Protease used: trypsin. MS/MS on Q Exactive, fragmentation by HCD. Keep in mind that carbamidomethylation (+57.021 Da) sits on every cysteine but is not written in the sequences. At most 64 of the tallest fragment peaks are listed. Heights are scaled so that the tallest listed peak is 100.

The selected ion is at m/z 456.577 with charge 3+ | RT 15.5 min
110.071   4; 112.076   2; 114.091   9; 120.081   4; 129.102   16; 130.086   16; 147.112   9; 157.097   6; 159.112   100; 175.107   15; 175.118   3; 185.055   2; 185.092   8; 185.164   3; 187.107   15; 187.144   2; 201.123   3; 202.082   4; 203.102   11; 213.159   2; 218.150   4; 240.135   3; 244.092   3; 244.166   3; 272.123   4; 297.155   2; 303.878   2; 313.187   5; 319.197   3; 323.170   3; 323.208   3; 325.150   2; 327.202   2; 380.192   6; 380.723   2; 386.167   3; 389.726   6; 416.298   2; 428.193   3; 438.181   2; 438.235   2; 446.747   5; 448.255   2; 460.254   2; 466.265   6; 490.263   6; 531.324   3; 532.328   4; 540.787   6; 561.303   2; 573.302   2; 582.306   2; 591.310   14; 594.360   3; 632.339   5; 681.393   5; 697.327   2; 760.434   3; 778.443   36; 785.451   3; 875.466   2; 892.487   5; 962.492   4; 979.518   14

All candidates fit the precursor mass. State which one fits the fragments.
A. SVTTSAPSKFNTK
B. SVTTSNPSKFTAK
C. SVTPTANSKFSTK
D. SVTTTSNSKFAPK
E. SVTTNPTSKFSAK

B, i.e. SVTTSNPSKFTAK.

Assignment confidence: very strong
What each peak is:
| m/z | ion |
|---|---|
| 159.112 | a2 |
| 778.443 | y7 |
| 130.086 | y1-NH3 |
| 129.102 | y1-H2O |
| 187.107 | b2 |
| 175.107 | int(TT-CO) |
| 591.310 | y11++ |
| 979.518 | y9 |
| 203.102 | int(TT) |
| 147.112 | y1 |
| 185.092 | int(PS) |
| 466.265 | y4 |
| 389.726 | y7++ |
| 490.263 | y9++ |
| 540.787 | y10++ |
| 157.097 | int(PS-CO) |
| 632.339 | int(PSKFTA) |
| 892.487 | y8 |
| 681.393 | y6 |
| 446.747 | y8++ |
| 313.187 | int(PSK) |
| 120.081 | Imm-F |
| 218.150 | y2 |
| 962.492 | y9-NH3 |
| 202.082 | int(SN) |
| 319.197 | y3 |
| 594.360 | y5 |
| 760.434 | y7-H2O |
| 201.123 | y2-NH3 |
| 386.167 | int(SNPS) |
| 875.466 | y8-NH3 |
| 380.723 | y7-H2O++ |
| 561.303 | int(PSKFT) |
| 460.254 | int(PSKF) |
| 438.235 | y8-NH3++ |
| 448.255 | y4-H2O |
| 582.306 | y11-H2O++ |